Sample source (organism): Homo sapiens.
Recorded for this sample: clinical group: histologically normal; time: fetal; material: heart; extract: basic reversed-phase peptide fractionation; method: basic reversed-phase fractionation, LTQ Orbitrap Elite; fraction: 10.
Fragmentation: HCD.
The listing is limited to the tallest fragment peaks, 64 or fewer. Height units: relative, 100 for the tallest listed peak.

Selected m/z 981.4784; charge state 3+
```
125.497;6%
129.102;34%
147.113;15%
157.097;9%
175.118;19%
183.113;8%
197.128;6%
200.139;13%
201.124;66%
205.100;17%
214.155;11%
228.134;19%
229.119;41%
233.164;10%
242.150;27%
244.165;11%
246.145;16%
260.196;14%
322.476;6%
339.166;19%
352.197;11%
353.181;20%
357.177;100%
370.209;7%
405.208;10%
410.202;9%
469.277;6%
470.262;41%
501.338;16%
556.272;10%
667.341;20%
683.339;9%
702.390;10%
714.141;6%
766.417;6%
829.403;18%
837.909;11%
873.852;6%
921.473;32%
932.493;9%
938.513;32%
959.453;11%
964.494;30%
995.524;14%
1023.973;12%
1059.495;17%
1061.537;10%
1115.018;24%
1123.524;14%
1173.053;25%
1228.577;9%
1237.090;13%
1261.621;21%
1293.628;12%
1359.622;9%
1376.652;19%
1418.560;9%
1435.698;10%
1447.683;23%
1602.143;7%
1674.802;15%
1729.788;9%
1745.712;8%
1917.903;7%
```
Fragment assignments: b3 = 357.177, a2 = 201.124, b2 = 229.119, b4 = 470.262, y1-H2O = 129.102, internal LQ = 242.150, y20^2+ = 1173.053, y19-NH3^2+ = 1115.018, y12 = 1447.683, y10 = 1261.621, y11 = 1376.652, b3-H2O = 339.166, internal QV = 228.134, y14-NH3^2+ = 829.403, y18^2+ = 1059.495, y4 = 501.338, y14 = 1674.802, y1 = 147.113, y2 = 260.196, y19^2+ = 1123.524, y21^2+ = 1237.090, internal QV-CO = 200.139, y22^2+ = 1293.628, y17^2+ = 1023.973, y14^2+ = 837.909, internal LQ-CO = 214.155, y16^2+ = 959.453, y8 = 1061.537, y7 = 932.493, y21-NH3^2+ = 1228.577, y11-NH3 = 1359.622, y16 = 1917.903, internal QLQ = 370.209, internal QLQV = 469.277
First choice: DLQLQVQAEQDNLADAEERC[Carbamidomethyl]DQLIK (confidence 99%)
Mods: carbamidomethylation on C20
Calculated mass: 2941.4087 Da
Explained intensity: 65%
Bonds covered: 17 of 24
Species: Homo sapiens
Neutral mass: 2941.413 Da
Order not fixed by the main ion series: D1-L2, Q10-D11, N12-L13, A16-E17, R19-D21, Q22-L23